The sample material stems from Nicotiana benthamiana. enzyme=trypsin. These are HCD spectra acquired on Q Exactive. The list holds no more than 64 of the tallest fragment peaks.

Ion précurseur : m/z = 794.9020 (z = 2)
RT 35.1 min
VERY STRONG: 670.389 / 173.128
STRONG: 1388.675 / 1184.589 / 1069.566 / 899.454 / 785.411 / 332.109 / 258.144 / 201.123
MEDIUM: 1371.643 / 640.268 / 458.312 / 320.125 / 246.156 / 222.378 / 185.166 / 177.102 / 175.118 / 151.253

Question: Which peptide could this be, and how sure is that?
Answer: SIGFDGLNDPDIVAR
How sure: 0.99

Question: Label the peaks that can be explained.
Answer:
* 670.389 = y6
* 173.128 = a2
* 1069.566 = y10
* 899.454 = y8
* 201.123 = b2
* 1184.589 = y11
* 1388.675 = y13
* 785.411 = y7
* 258.144 = b3
* 1371.643 = y13-NH3
* 458.312 = y4
* 175.118 = y1
* 320.125 = int(GFD)
* 246.156 = y2

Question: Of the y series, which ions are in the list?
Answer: y1, y2, y4, y6, y7, y8, y10, y11 and y13.

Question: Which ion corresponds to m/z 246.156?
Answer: The peak at m/z 246.156 is assigned to y2, which represents the last 2 residues (AR), charge 1+.

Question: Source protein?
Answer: chitinase (LOC104227256, A0A1U7WGJ2, Nicotiana sylvestris), residues 190 to 204 (other genes whose proteins hold it: 4).

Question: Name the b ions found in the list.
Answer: b2 and b3.